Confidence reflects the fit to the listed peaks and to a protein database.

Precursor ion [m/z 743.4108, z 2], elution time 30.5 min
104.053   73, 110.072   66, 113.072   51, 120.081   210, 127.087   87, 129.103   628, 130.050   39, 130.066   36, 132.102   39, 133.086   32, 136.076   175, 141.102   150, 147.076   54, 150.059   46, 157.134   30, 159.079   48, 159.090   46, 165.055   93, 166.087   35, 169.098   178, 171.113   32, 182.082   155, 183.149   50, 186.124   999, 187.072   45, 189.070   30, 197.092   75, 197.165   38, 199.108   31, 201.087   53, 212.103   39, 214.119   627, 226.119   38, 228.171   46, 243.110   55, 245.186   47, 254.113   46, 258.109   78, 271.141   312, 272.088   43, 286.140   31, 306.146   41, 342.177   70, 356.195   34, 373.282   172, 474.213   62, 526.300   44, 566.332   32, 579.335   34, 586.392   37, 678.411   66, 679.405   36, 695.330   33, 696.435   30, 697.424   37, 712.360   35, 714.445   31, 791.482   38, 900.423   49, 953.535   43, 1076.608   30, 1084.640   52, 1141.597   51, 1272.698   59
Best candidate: NVGMGEAIQNVKLL, very high, 99%
Modifications: none | Chemical formula: C64H112N18O20S | Mass error: +3.3 ppm | Matched intensity: 50% | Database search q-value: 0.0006 | Species: Nitrospira moscoviensis | Neutral mass: 1484.807 Da | Order taken from the database: N1-V2, G5-I8, N10-V11
Peak annotations:
| m/z | ion |
|---|---|
| 104.053 | immonium M |
| 132.102 | y1 |
| 186.124 | a2 |
| 187.072 | int. GE |
| 189.070 | int. GM |
| 197.092 | b2-NH3 |
| 201.087 | int. EA |
| 214.119 | b2 |
| 228.171 | int. VK |
| 243.110 | int. QN |
| 245.186 | y2 |
| 254.113 | b3-NH3 |
| 258.109 | int. GEA |
| 271.141 | b3 |
| 342.177 | int. QNV |
| 356.195 | int. IQN |
| 373.282 | y3 |
| 586.392 | y5 |
| 697.424 | y6-NH3 |
| 714.445 | y6 |
| 900.423 | b9 |
| 1084.640 | y10 |
| 1272.698 | y12 |

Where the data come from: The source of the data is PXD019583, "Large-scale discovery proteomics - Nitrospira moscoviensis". The material is from Nitrospira moscoviensis. Recorded for this sample: strain: M-1; genome: NZ_CP011801.1; material: cells; medium: NOB mineral salts medium with nitrite; setting: membrane bioreactor, steady state; extract: membrane protein fraction (DDM solubilised). Digestion protease: chymotrypsin. What were the spectra measured on? Q Exactive.